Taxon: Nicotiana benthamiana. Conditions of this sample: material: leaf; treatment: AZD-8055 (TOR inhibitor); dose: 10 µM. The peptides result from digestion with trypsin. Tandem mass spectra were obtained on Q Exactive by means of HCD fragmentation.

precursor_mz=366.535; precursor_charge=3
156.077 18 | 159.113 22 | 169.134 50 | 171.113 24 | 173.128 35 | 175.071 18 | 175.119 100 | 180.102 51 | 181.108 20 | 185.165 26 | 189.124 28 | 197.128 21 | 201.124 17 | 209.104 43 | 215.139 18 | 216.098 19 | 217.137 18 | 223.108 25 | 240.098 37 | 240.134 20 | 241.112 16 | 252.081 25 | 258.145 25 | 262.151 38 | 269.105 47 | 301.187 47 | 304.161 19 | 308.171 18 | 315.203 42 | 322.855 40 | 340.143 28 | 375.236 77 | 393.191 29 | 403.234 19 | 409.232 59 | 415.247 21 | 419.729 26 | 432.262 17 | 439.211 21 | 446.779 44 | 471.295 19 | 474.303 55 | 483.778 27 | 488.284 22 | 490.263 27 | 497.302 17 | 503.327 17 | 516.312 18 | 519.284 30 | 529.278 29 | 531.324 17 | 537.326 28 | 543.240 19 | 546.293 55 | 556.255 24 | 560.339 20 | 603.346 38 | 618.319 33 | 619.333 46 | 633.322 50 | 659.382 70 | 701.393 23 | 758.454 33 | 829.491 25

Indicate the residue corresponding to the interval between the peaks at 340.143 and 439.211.
Difference 99.068, in line with valine (V) (residue mass 99.068).

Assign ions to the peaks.
659.38 y(5)+; 546.29 y(4)+; 269.11 b(2)+; 322.86 y(8)+++; 758.45 y(6)+; 529.28 y(4)-NH3+; 340.14 b(3)+; 483.78 y(8)++; 258.15 y(2)-NH3+; 829.49 y(7)+; 439.21 b(4)+; 415.25 y(7)++; 241.11 a(2)+

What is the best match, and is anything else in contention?
MHAVIDRQK
How sure: 99%